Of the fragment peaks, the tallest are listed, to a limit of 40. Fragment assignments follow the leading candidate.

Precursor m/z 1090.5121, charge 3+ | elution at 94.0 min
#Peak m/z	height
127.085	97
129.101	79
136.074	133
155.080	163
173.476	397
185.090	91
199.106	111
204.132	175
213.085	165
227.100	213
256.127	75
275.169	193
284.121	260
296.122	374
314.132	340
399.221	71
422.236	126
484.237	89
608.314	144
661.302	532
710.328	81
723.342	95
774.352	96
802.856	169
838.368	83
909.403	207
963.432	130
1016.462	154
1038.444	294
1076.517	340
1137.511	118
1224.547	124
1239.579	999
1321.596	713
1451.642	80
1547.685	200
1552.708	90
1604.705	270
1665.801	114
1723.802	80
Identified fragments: 204.132 = y2; 275.169 = y3; 422.236 = y4; 608.314 = y5; 723.342 = y6; 838.368 = y7; 909.403 = y8; 1038.444 = y9; 1137.511 = y10; 1224.547 = y11; 1321.596 = y12; 661.302 = y12++; 1547.685 = y14; 774.352 = y14++; 1604.705 = y15; 802.856 = y15++; 963.432 = b8; 1076.517 = b9; 1239.579 = b10; 1451.642 = b12; 1552.708 = b13; 1665.801 = b14; 129.101 = y1-H2O; 199.106 = b2-NH3; 314.132 = b3-NH3; 127.085 = internal GP-CO; 155.080 = internal GP; 185.090 = internal PS; 213.085 = internal PD; 227.100 = internal PE; 284.121 = internal GPE; 484.237 = internal PDTIG; 136.074 = imm(Y)
Sequence: KSDLFQEDLYPDTIGPEPSVEADDWFAGK (high)
Modified residues: none
Molecular formula: C148H213N33O51
Precursor mass error: +1.7 ppm
Bonds covered: 18 of 28
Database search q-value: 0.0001
Measured neutral mass: 3268.514 Da
Order not shown by the fragments: K1-D8, P11-D12, P16-E17, G28-K29

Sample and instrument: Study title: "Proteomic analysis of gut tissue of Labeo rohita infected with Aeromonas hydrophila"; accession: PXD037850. Biological source: Labeo rohita. The digest was prepared with trypsin. For these measurements the instrument was Orbitrap Fusion and fragmentation was done by HCD.